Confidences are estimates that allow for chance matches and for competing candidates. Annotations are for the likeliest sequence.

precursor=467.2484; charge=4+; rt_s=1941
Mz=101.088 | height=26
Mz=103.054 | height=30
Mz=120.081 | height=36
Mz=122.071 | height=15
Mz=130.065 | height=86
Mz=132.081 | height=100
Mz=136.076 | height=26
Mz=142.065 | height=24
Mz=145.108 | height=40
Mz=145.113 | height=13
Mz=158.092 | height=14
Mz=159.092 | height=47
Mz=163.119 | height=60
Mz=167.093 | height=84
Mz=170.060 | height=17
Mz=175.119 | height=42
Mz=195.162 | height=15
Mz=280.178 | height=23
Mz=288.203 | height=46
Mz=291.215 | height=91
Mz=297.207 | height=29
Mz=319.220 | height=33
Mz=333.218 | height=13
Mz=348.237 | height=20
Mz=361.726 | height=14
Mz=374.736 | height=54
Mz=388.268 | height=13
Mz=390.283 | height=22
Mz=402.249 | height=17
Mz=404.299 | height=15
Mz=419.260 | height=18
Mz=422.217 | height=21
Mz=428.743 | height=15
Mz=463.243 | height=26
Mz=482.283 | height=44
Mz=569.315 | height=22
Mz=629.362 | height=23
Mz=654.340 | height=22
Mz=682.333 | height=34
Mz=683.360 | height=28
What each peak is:
374.736  b4-H2O²⁺
159.092  imm(W)
288.203  y2
482.283  y3
175.119  y1
145.108  intact tag
120.081  imm(F)
683.360  y5
569.315  y4
419.260  b5²⁺
158.092  y1-NH3
333.218  b3²⁺
Top hit: [iTRAQ4plex]-K[iTRAQ4plex]TFTAWC[Carbamidomethyl]NSH[Carbamidomethyl]LR
Estimated probability: 90%
Lower-ranked matches: none
Molecular formula: C77[13C]6H128N24[15N]2O21S | Matched intensity: 31% | Bonds covered: 7 of 11 | Order not shown by the fragments: K1-F3, T4-A5, W6-C7

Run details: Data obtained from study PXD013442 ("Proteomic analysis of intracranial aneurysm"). The sample comes from Homo sapiens. Experimental condition: material: brain vessel tissue; groups in itraq mix: control and three intracranial aneurysm subgroups (pooled). Digestion: trypsin. For these measurements the instrument was LTQ Orbitrap and fragmentation was done by HCD.